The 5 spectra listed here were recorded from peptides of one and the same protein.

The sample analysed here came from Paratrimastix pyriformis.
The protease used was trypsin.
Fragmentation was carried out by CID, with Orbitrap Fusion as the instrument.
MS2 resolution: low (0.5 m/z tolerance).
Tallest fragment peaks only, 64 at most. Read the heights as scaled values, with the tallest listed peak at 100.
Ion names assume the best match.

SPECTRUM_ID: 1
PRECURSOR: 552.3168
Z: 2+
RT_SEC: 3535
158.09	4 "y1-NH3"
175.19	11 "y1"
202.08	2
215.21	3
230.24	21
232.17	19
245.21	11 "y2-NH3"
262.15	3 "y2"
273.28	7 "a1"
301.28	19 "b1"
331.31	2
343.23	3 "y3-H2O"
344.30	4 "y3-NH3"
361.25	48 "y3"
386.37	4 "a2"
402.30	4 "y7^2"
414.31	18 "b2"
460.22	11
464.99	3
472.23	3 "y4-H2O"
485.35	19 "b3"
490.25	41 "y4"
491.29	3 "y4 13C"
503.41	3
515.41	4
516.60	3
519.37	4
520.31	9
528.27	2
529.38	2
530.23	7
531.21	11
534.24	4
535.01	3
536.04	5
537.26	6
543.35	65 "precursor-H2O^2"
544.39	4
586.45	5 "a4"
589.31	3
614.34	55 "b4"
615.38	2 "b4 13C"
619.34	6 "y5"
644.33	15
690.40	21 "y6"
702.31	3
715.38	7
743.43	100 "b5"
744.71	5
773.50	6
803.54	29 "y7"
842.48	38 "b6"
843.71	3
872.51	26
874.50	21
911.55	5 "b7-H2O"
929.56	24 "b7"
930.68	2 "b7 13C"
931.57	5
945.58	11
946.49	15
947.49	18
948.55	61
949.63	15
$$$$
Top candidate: [TMT6plex]-ALAEEVSR [near certain, 99%]

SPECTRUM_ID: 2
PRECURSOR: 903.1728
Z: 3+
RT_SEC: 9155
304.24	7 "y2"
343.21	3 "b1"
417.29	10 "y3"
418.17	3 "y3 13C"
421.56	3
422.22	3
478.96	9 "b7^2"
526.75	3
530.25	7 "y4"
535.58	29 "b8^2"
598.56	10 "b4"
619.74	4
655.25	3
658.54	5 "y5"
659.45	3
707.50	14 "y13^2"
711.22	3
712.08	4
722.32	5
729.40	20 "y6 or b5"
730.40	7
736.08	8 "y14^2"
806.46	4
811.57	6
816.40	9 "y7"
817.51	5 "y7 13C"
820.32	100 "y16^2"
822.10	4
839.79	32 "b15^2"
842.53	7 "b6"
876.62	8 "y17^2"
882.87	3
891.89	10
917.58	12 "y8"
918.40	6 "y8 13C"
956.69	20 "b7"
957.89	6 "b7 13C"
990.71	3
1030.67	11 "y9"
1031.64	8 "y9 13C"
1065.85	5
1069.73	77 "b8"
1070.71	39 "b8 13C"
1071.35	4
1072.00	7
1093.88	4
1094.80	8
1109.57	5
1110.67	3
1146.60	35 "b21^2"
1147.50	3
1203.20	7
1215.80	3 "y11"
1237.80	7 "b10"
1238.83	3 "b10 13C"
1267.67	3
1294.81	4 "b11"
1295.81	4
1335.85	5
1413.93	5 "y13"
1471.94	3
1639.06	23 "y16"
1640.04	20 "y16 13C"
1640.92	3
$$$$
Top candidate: [TMT6plex]-LPSAMLNIPAGPTNALTSAQILER [near certain, 99%]

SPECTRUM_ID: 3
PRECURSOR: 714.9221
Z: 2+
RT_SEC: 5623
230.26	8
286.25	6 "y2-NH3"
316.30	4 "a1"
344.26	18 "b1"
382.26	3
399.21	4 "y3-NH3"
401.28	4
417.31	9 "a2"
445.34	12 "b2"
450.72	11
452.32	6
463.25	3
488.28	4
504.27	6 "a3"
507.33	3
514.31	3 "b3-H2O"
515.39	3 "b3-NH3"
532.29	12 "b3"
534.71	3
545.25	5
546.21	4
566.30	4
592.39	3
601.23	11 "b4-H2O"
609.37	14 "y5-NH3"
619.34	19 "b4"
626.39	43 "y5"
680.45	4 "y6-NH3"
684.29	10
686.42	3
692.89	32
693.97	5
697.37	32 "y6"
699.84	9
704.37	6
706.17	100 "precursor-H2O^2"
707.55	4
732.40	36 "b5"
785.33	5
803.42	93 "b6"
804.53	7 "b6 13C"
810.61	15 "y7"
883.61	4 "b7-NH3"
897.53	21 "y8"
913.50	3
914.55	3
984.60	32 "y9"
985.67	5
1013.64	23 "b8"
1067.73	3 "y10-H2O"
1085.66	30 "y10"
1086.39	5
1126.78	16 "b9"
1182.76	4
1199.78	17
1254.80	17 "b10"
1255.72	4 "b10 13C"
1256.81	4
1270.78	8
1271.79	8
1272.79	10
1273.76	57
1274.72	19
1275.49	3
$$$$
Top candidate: [TMT6plex]-NTSSLAPLLQR [near certain, 99%]

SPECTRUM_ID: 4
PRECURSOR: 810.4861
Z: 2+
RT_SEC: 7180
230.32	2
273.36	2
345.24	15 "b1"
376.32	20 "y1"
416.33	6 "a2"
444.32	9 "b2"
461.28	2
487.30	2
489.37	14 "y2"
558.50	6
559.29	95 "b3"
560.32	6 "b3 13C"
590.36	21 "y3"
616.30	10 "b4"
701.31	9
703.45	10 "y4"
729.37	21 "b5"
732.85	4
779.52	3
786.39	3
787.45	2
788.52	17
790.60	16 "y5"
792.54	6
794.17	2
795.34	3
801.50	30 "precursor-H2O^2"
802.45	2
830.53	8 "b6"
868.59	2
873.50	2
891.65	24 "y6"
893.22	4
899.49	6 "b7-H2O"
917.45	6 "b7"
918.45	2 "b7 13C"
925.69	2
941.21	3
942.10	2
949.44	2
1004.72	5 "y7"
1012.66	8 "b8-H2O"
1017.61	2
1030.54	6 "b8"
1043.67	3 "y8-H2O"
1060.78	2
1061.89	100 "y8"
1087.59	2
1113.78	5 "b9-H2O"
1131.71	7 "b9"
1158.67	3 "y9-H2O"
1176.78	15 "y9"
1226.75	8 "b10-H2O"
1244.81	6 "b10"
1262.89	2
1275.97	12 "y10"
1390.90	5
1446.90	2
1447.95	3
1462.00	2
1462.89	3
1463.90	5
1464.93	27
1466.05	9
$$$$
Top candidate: [TMT6plex]-DVDGLTSLTLK[TMT6plex] [near certain, 99%]

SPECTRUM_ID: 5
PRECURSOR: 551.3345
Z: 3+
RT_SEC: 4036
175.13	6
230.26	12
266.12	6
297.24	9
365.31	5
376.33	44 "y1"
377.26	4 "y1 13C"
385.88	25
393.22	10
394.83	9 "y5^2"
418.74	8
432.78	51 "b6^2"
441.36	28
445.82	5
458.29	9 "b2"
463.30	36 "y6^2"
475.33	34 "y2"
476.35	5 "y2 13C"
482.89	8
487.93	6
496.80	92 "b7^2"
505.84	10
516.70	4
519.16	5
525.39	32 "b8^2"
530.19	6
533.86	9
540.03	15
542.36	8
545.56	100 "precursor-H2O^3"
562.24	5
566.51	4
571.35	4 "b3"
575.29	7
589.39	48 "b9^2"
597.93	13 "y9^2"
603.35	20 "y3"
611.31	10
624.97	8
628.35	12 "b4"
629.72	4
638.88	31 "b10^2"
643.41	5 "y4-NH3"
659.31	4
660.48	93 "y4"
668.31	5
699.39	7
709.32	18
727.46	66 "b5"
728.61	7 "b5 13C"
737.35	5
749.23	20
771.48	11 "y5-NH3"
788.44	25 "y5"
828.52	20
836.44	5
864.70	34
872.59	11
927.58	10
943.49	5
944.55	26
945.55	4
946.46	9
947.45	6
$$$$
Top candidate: [TMT6plex]-VELGVHQGQVK[TMT6plex] [near certain, 99%]

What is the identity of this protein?
Glycosyl group 1 family protein (PAPYR_8754, A0ABQ8UA14).